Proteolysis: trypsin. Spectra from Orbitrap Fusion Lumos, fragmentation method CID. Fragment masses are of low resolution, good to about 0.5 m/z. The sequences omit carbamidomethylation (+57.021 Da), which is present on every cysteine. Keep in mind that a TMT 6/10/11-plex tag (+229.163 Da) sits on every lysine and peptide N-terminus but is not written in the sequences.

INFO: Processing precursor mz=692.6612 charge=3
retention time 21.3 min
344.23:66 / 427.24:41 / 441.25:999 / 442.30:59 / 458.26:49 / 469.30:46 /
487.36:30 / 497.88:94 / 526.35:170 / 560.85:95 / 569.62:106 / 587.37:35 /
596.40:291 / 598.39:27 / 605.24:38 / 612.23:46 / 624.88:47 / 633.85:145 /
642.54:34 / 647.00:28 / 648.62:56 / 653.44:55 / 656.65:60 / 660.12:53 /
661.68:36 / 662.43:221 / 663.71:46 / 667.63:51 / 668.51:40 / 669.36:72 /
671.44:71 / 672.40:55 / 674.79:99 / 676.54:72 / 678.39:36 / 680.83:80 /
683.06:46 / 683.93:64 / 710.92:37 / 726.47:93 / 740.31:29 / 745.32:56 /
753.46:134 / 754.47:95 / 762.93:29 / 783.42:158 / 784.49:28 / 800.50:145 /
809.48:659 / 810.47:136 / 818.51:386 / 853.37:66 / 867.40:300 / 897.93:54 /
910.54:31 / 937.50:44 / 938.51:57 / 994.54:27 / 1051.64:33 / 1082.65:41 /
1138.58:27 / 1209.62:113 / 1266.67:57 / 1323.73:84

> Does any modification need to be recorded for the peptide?
No modifications to list.

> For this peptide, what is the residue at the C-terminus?
Glycine (G).

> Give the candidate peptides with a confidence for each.
GGGGPGGGGPGGGSAGGPSQPPGGGG - 99%

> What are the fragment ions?
- y6, 441.25
- y6+i, 442.30
- b4, 458.26
- b12^2, 497.88
- b13^2, 526.35
- b14-H2O^2, 560.85
- b14^2, 569.62
- b15-H2O^2, 596.40
- b16-H2O^2, 624.88
- b16^2, 633.85
- b17^2, 662.43
- b7, 669.36
- b18^2, 710.92
- b8, 726.47
- y9, 753.46
- b9, 783.42
- b9+i, 784.49
- b20-H2O^2, 809.48
- y10, 810.47
- b20^2, 818.51
- y11, 867.40
- b11, 937.50
- y12, 938.51
- b12, 994.54
- b13, 1051.64
- y14, 1082.65
- b14, 1138.58
- b15, 1209.62
- b16, 1266.67
- b17, 1323.73

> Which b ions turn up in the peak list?
b4, b7, b8, b9, b11, b12, b13, b14, b15, b16, b17, b18 and b20.

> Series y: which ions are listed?
y6, y9, y10, y11, y12 and y14.

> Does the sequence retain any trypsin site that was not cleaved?
Count: 0.